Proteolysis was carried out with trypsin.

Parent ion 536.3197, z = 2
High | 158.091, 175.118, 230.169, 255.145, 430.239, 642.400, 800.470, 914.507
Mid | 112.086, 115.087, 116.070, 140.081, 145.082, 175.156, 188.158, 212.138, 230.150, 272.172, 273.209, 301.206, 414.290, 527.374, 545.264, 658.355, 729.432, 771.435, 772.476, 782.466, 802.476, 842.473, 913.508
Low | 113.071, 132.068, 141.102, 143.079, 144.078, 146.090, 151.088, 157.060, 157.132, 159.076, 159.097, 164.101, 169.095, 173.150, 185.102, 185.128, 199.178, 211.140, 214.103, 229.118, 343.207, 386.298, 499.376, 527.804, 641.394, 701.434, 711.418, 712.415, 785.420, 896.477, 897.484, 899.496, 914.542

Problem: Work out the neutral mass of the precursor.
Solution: Computed: 1070.625 Da. Method: (m/z − 1.00728) × 2.

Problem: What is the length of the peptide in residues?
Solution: The peptide is 8 residues long.

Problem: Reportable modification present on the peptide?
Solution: Yes. To be listed: a TMT 6/10/11-plex tag on the N-terminus.

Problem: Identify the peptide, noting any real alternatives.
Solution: [TMT6plex]-ALLDSAPR - near certain

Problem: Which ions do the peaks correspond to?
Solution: 175.12 [y1], 272.17 [y2], 343.21 [y3], 430.24 [y4], 545.26 [y5], 658.36 [y6], 771.44 [y7], 301.21 [b1], 414.29 [b2], 527.37 [b3], 642.40 [b4], 729.43 [b5], 800.47 [b6], 158.09 [y1-NH3], 255.15 [y2-NH3], 711.42 [b5-H2O], 782.47 [b6-H2O], 273.21 [a1], 386.30 [a2], 499.38 [a3], 701.43 [a5], 772.48 [a6], 527.80 [precursor-NH3²⁺], 141.10 [int AP-CO], 159.08 [int SA], 169.10 [int AP], 229.12 [int LD], 112.09 [immonium R-NH3], 230.17 [intact tag]